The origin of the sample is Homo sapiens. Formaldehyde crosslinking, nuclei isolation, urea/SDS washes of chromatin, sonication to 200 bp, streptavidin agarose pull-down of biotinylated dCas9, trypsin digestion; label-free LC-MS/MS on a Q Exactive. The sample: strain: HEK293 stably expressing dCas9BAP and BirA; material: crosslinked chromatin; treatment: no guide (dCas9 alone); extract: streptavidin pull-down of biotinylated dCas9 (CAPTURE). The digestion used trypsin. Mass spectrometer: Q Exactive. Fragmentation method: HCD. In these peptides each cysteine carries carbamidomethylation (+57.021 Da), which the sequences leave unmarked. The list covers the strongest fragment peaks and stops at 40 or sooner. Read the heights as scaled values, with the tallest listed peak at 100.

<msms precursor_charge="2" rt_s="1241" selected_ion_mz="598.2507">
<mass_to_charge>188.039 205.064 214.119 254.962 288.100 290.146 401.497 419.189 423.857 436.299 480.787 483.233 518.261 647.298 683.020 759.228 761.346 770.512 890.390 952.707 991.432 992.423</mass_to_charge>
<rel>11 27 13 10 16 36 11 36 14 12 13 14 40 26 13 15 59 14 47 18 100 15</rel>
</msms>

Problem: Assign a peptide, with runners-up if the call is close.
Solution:
1. GM[Oxidation]TENEVEDR, high

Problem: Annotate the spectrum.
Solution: [(991.432, "y8"), (761.346, "y6"), (890.390, "y7"), (518.261, "y4"), (419.189, "y3"), (290.146, "y2"), (205.064, "b2"), (647.298, "y5"), (288.100, "b3-H2O")]

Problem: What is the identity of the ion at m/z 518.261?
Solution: The ion y4 gives the peak at m/z 518.261; it corresponds to the last 4 residues (VEDR), charge 1+.